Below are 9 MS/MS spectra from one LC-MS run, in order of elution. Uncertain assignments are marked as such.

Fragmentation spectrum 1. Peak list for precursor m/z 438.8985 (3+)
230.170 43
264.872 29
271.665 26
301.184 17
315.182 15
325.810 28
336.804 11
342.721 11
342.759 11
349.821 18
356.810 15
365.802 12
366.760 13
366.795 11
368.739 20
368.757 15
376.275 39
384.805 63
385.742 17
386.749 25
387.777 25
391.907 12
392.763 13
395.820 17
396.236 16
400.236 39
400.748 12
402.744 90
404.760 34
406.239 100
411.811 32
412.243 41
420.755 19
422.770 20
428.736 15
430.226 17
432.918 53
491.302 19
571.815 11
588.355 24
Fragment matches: 376.275 y1 +K[TMT6plex], 491.302 y2 +D, 588.355 y3 +P, 271.665 b3-98^2, 315.182 b4-98^2, 406.239 precursor-98^3, 230.170 intact tag
Assignment: [TMT6plex]-RSS[Phospho]SPDK[TMT6plex] - tentative; else [TMT6plex]-RS[Phospho]SSPDK[TMT6plex] - doubtful; else [TMT6plex]-RSSS[Phospho]PDK[TMT6plex] - doubtful
The peaks do not settle the modification site.

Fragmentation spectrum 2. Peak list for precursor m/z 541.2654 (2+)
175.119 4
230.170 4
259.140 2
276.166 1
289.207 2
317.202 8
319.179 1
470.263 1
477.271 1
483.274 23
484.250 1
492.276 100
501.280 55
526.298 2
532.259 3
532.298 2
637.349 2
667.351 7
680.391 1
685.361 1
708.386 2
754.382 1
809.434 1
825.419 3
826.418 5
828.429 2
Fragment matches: 175.119 y1 +R, 276.166 y2 +T, 501.280 y5 +PGA, 317.202 b1 +[TMT6plex]-S, 259.140 y2-17, 484.250 y5-17, 667.351 y7-98, 483.274 b3-98, 637.349 b5-98, 708.386 b6-98, 809.434 b7-98, 289.207 a1, 492.276 precursor-98^2, 532.259 precursor-18^2, 230.170 intact tag
Assignment: [TMT6plex]-SPS[Phospho]PGATR - fairly confident; else [TMT6plex]-S[Phospho]PSPGATR - doubtful
The peaks do not settle the modification site.
Matched intensity: 91%
Taxon: Mus musculus

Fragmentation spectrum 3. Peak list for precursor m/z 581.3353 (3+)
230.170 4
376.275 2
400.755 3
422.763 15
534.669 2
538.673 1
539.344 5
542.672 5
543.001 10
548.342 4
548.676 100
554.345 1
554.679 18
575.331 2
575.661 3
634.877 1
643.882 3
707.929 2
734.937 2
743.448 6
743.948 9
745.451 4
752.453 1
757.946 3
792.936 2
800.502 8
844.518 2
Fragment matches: 376.275 y1 +K[TMT6plex], 844.518 y6, 422.763 y6^2, 800.502 b4-98, 400.755 b4-98^2, 634.877 b9-98^2, 548.676 precursor-98^3, 575.331 precursor-18^3, 575.661 precursor-17^3, 230.170 intact tag
Assignment: [TMT6plex]-GSK[TMT6plex]S[Phospho]PSAGRK[TMT6plex] - tentative; else [TMT6plex]-GS[Phospho]K[TMT6plex]SPSAGRK[TMT6plex] - doubtful
The peaks do not settle the modification site.

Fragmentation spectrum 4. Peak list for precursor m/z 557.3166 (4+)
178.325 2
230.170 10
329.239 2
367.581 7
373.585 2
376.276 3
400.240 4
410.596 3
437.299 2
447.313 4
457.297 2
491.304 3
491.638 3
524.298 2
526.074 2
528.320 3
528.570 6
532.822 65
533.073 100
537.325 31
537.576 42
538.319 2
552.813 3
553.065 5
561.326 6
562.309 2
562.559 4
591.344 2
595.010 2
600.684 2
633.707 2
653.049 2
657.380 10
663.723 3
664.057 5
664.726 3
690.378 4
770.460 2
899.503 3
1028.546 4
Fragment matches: 376.276 y1 +K[TMT6plex], 447.313 y2 +A, 400.240 y6^3, 329.239 b1 +[TMT6plex]-V, 457.297 b2 +Q, 657.380 b4 +AE, 770.460 b5 +L, 899.503 b6 +E, 1028.546 b7 +E, 538.319 b10^3 +ARK[TMT6plex], 437.299 y4-98^2, 591.344 y6-17^2, 532.822 precursor-98^4, 552.813 precursor-18^4, 553.065 precursor-17^4, 230.170 intact tag, 533.073 precursor-98^4 13C
Assignment: [TMT6plex]-VQAELEEARK[TMT6plex]S[Phospho]AK[TMT6plex] - confident
Matched intensity: 61%
Taxon: Mus musculus

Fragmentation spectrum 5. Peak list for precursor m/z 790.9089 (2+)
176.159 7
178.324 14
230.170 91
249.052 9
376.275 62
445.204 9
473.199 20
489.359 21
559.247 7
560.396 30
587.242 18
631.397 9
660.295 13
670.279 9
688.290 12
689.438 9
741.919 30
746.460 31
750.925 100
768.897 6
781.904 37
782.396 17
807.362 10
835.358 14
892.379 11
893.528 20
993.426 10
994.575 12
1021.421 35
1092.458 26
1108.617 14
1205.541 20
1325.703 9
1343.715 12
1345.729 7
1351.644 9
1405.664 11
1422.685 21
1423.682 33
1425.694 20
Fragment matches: 376.275 y1 +K[TMT6plex], 489.359 y2 +L, 560.396 y3 +A, 689.438 y4 +E, 746.460 y5 +G, 893.528 y6 +F, 994.575 y7 +T, 1108.617 y8 +N, 473.199 b1 +[TMT6plex]-Y[Phospho], 587.242 b2 +N, 688.290 b3 +T, 835.358 b4 +F, 892.379 b5 +G, 1021.421 b6 +E, 1092.458 b7 +A, 1205.541 b8 +L, 670.279 b3-18, 445.204 a1, 559.247 a2, 660.295 a3, 807.362 a4, 993.426 a6, 741.919 precursor-98^2, 781.904 precursor-18^2, 782.396 precursor-17^2, 230.170 intact tag
Assignment: [TMT6plex]-Y[Phospho]NTFGEALK[TMT6plex] - confident
Matched intensity: 69%
Taxon: Mus musculus

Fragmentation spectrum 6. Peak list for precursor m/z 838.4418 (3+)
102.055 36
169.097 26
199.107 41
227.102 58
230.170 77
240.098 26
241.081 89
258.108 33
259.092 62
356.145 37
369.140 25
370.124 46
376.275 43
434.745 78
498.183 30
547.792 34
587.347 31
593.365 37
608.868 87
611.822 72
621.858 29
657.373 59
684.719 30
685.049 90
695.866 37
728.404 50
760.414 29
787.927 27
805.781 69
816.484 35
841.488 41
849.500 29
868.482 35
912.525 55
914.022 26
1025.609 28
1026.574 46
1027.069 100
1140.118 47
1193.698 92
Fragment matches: 657.373 y7, 728.404 y8 +A, 841.488 y9 +L, 912.525 y10 +A, 1025.609 y11 +L, 1193.698 y13 +PA, 868.482 b7-98, 434.745 b7-98^2, 547.792 b9-98^2, 611.822 b10-98^2, 695.866 b12-98^2, 787.927 b14-98^2, 805.781 precursor-98^3, 102.055 immonium E, 230.170 intact tag
Assignment: [TMT6plex]-GRDAGLS[Phospho]PEQPALALAGVAASPR - fairly confident
Matched intensity: 41%
Taxon: Mus musculus

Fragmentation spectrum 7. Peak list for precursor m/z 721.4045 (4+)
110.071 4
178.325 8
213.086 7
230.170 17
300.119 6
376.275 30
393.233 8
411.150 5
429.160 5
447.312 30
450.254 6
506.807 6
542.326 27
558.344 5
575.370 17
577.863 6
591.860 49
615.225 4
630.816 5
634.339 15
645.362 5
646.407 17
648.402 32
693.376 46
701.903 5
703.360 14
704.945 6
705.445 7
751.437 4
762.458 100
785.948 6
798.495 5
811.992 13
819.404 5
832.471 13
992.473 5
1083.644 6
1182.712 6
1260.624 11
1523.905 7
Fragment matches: 376.275 y1 +K[TMT6plex], 447.312 y2 +A, 575.370 y3 +Q, 646.407 y4 +A, 832.471 y6 +GE, 1260.624 y10, 630.816 y10^2, 506.807 b8^2, 1083.644 b9 +A, 542.326 b9^2, 1182.712 b10 +V, 591.860 b10^2, 648.402 b11^2 +L, 704.945 b12^2 +L, 1523.905 b13 +D, 762.458 b13^2, 811.992 b14^2 +V, 558.344 y3-17, 213.086 PD internal, 300.119 PDS internal, 429.160 PDSE internal, 615.225 PDSEGE internal, 230.170 intact tag, 705.445 b12^2 13C
Assignment: [TMT6plex]-RLVGQGATAVLLDVPDSEGEAQAK[TMT6plex] - confident
Matched intensity: 75%
Taxon: Mus musculus

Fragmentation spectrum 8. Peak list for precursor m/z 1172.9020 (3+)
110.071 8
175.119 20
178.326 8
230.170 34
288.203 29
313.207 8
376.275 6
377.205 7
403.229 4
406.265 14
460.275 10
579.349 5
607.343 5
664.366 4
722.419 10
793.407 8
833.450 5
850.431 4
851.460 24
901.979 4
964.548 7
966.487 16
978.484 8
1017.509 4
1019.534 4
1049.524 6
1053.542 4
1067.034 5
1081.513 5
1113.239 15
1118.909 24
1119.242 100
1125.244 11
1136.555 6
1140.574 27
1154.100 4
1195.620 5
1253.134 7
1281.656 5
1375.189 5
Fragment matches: 175.119 y1 +R, 288.203 y2 +L, 722.419 y6, 851.460 y7 +E, 966.487 y8 +D, 1081.513 y9 +D, 833.450 y12^2 +LNK[TMT6plex], 901.979 y13^2 +H, 377.205 b1 +[TMT6plex]-M[Oxidation], 1053.542 y16-98^2, 1281.656 y21-98^2, 460.275 b2-64, 607.343 b3-64, 664.366 b4-64, 793.407 b5-64, 850.431 b6-64, 978.484 b7-64, 1049.524 b8-64, 1136.555 b9-64, 110.071 immonium H, 230.170 intact tag
Assignment: [TMT6plex]-M[Oxidation]FFGEGQASLS[Phospho]FSHLNK[TMT6plex]DDEGLYTLR - doubtful; else [TMT6plex]-M[Oxidation]FFGEGQASLSFS[Phospho]HLNK[TMT6plex]DDEGLYTLR - doubtful; else [TMT6plex]-M[Oxidation]FFGEGQAS[Phospho]LSFSHLNK[TMT6plex]DDEGLYTLR - doubtful
The peaks do not settle the modification site.
Taxon: Mus musculus

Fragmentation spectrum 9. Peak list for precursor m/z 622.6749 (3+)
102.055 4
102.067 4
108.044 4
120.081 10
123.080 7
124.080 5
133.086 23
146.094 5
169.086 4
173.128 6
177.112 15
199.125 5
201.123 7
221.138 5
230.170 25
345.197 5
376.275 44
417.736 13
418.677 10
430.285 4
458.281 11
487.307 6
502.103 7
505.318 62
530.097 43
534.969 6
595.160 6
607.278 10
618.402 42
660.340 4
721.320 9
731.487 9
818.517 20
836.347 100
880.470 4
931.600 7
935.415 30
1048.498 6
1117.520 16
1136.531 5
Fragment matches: 376.275 y1 +K[TMT6plex], 505.318 y2 +E, 618.402 y3 +L, 731.487 y4 +L, 818.517 y5 +S, 931.600 y6 +L, 345.197 b1 +[TMT6plex]-D, 458.281 b2 +I, 607.278 b3 +C[Methylthio], 721.320 b4 +N, 836.347 b5 +D, 935.415 b6 +V, 1048.498 b7 +L, 487.307 y2-18, 1117.520 b8-18, 430.285 a2, 173.128 LS-28 internal, 201.123 LS internal, 102.055 immonium E, 230.170 intact tag
Assignment: [TMT6plex]-DIC[Methylthio]NDVLSLLEK[TMT6plex] - confident
Matched intensity: 70%
Taxon: Mus musculus

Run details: Sample organism: Mus musculus. Sample conditions: strain: C57BL/6J; material: quadriceps muscle; extract: TiO2 phosphopeptide enrichment (acetyl-lysine flow-through); sex: female; mixed groups: young, aged, aged + Corylin, pooled reference. Proteolytic enzyme: trypsin. Data were collected on Orbitrap Fusion Lumos.